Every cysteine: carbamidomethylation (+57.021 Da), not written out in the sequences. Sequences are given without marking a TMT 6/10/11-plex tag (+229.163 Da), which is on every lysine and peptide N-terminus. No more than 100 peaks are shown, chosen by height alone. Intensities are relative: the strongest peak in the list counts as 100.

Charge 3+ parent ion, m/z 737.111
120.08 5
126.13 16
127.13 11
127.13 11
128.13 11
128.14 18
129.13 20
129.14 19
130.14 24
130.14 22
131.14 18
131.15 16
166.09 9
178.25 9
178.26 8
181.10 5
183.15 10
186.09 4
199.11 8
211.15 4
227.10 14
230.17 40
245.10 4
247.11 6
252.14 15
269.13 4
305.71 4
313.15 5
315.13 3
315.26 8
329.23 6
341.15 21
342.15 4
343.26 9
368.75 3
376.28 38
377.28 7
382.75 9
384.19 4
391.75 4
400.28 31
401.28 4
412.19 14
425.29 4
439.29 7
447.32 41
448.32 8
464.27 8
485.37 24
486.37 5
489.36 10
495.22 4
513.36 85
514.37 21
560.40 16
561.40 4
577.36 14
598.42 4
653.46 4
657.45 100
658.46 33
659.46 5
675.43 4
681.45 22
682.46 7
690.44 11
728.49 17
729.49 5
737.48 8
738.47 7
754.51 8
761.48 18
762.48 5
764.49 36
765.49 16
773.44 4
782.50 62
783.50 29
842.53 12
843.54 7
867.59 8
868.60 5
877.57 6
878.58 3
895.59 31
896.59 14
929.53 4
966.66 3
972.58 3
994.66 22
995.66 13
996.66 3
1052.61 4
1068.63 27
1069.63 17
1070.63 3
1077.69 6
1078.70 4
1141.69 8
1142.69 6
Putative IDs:
* IGIPATIVM(+15.99)PENAPLAK	confident, 99%
Chemical formula: C95[13C]8H175N21[15N]2O27S | Theoretical neutral mass: 2208.2958 Da | Bond coverage: 14 of 16 | Protein match: threonine ammonia-lyase (Dhaf_1079, B8FZR5) | Taxon: Desulfitobacterium hafniense | Measured neutral mass: 2208.311 Da | Residues whose order the peaks leave open: P4-A5, P10-E11
What each peak is: 657.45 y4, 513.36 b3, 782.50 b6, 447.32 y2, 230.17 tag ion, 376.28 y1, 764.49 b6-18, 658.46 y4+i, 895.59 b7, 400.28 b2, 783.50 b6+i, 1068.63 y8, 130.14 reporter ion, 485.37 a3, 994.66 b8, 130.14 reporter ion, 681.45 b5, 341.15 PEN internal, 514.37 b3+i, 129.13 reporter ion, 129.14 reporter ion, 131.14 reporter ion, 128.14 reporter ion, 728.49 y5, 1069.63 y8+i, 131.15 reporter ion, 560.40 y3, 765.49 b6-18+i, 126.13 reporter ion, 227.10 PE internal, 412.19 PENA internal, 896.59 b7+i, 995.66 b8+i, 842.53 y6, 127.13 reporter ion, 128.13 reporter ion, 127.13 reporter ion, 183.15 IP-28 internal, 343.26 b1, 199.11 PE-28 internal, 867.59 a7, 754.51 a6, 448.32 y2+i, 315.26 a1, 1141.69 b9, 377.28 y1+i, 682.46 b5+i, 843.54 y6+i, 877.57 b7-18, 1077.69 b9-64, 329.23 y4^2, 247.11 VM(+15.99) internal, 1142.69 b9+i, 659.46 y4+2i, 729.49 y5+i, 486.37 a3+i, 868.60 a7+i, 186.09 NA internal, 653.46 a5, 342.15 PEN internal+i, 401.28 b2+i, 211.15 IP internal, 561.40 y3+i, 245.10 M(+15.99)P internal, 1078.70 b9-64+i, 878.58 b7-18+i, 966.66 a8, 996.66 b8+2i, 1070.63 y8+2i, 315.13 ENA internal

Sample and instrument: The sample is from Desulfitobacterium hafniense DCB-2. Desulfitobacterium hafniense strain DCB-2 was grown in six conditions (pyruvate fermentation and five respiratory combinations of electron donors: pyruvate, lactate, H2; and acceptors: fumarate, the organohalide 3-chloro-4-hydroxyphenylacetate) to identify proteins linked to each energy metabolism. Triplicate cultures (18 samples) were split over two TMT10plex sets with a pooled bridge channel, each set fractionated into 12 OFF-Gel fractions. Recorded for this sample: strain: DCB-2; material: cells; extract: OFF-Gel peptide fraction; fraction: 07. The peptides come from proteins digested with trypsin. Data were collected with HCD fragmentation on Orbitrap Fusion Lumos.